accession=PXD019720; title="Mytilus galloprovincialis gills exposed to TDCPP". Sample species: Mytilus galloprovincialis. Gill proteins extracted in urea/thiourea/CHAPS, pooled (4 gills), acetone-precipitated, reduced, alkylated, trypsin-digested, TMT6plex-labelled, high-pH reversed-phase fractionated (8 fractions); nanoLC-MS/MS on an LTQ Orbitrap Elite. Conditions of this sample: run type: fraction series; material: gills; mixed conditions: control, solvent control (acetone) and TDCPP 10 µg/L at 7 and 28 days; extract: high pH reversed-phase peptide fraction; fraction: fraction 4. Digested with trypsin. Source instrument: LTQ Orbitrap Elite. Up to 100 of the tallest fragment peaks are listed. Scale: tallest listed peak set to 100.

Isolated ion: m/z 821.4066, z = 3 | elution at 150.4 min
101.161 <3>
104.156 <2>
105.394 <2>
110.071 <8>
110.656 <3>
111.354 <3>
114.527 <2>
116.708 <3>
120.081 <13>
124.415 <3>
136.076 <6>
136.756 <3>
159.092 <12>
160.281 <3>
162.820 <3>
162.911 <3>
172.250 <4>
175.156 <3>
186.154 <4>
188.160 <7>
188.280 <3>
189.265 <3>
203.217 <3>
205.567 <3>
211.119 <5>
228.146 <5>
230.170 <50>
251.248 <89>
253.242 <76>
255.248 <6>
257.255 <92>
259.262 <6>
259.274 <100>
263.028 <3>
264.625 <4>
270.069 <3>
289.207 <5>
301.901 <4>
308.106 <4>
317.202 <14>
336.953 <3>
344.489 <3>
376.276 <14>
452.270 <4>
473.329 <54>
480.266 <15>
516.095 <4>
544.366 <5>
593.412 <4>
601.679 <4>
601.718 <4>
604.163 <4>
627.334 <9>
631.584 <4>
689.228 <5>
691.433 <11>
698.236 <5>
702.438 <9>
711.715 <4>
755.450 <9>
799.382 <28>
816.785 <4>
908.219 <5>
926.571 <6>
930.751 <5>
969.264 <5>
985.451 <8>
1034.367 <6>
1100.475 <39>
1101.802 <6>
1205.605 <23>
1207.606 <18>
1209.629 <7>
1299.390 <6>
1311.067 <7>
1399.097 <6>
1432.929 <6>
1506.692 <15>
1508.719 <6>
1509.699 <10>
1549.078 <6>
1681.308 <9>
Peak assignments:
* 376.28 = y(1)
* 473.33 = y(2)
* 544.37 = y(3)
* 691.43 = y(4)
* 317.20 = b(1)
* 480.27 = b(2)
* 627.33 = b(3)
* 799.38 = b(5)
* 985.45 = b(7)
* 1100.48 = b(8)
* 289.21 = a(1)
* 452.27 = a(2)
* 120.08 = imm(F)
* 136.08 = imm(Y)
* 159.09 = imm(W)
* 230.17 = cleaved tag
Potential peptides:
1. [TMT6plex]-SYFGDGEDAREWEFAPK[TMT6plex] | confident, 99%
Calculated monoisotopic mass: 2461.1956 Da
Error: +1.0 ppm
Explained intensity: 30%
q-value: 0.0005
Taxon: Mytilus galloprovincialis
Residues whose order the peaks leave open: G4-D5, G6-E7, A9-E13